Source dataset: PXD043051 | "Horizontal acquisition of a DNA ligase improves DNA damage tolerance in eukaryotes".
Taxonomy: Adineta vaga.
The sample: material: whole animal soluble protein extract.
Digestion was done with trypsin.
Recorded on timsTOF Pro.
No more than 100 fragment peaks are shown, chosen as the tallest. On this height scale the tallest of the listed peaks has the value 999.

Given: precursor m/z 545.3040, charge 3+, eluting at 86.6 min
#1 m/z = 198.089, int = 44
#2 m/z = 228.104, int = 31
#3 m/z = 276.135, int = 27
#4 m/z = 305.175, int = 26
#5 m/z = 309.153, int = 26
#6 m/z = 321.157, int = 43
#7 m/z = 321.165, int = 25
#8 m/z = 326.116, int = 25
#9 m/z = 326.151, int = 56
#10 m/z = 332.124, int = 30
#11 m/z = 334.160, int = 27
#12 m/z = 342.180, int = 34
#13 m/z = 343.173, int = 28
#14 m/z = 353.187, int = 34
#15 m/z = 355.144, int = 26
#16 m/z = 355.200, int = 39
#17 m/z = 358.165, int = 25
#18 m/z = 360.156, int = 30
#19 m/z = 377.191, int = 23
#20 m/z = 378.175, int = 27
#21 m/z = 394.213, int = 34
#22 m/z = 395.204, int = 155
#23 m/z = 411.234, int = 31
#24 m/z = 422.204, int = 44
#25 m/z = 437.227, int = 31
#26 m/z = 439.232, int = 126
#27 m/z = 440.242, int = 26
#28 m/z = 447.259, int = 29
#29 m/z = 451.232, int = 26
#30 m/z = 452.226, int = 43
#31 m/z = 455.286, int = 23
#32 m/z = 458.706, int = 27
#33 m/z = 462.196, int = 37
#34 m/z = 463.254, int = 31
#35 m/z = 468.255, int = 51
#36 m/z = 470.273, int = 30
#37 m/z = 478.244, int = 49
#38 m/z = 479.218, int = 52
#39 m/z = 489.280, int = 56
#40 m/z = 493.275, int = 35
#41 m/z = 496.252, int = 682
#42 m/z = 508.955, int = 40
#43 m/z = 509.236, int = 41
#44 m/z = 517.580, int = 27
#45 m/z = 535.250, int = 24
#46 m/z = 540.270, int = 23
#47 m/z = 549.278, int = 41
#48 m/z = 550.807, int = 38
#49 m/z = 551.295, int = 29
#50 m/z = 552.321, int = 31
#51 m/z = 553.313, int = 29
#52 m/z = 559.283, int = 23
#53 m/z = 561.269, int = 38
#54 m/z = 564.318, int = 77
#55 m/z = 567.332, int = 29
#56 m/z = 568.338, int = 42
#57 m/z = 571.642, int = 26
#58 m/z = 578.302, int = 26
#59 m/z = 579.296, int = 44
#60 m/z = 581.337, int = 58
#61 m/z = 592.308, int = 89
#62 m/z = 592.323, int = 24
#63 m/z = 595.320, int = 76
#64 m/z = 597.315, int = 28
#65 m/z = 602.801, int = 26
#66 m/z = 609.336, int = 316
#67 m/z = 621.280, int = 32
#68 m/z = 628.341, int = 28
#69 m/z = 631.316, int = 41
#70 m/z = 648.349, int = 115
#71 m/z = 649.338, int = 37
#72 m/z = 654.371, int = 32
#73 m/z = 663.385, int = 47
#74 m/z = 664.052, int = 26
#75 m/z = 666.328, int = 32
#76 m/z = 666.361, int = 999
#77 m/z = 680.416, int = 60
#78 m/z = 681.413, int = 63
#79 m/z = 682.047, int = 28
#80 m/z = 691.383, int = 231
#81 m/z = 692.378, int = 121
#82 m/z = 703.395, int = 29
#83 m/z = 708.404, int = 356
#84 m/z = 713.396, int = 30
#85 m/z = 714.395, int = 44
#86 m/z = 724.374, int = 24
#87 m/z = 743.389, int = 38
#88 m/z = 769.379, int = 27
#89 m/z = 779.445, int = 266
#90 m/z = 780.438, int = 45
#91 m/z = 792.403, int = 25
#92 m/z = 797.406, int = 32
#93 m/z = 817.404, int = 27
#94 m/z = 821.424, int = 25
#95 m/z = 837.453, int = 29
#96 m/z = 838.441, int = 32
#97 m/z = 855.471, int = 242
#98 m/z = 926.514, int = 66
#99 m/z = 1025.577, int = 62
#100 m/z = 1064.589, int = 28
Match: LPNNLGVFLGLTGYR (0.99)
Elemental formula: C76H120N20O20; Theoretical neutral mass: 1632.8988 Da; Mass error: -5.3 ppm; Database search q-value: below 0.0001; Residues the ladder does not order: L1-N4, G13-R15
Interpreted peaks:
  305.18 y5 2+
  321.16 y2-NH3
  342.18 internal NNL
  378.18 y3-NH3
  395.20 y3
  411.23 a4
  422.20 b4-NH3
  439.23 b4
  478.24 y4-H2O
  479.22 y4-NH3
  496.25 y4
  552.32 b5
  592.31 b6-NH3
  595.32 internal PNNLGV
  609.34 b6
  648.35 y6-H2O
  649.34 y6-NH3
  666.36 y6
  680.42 a7
  691.38 b7-NH3
  703.40 y13-H2O 2+
  708.40 b7
  779.45 y7
  837.45 b8-H2O
  838.44 b8-NH3
  855.47 b8
  926.51 y8
  1025.58 b10
  1064.59 y10-H2O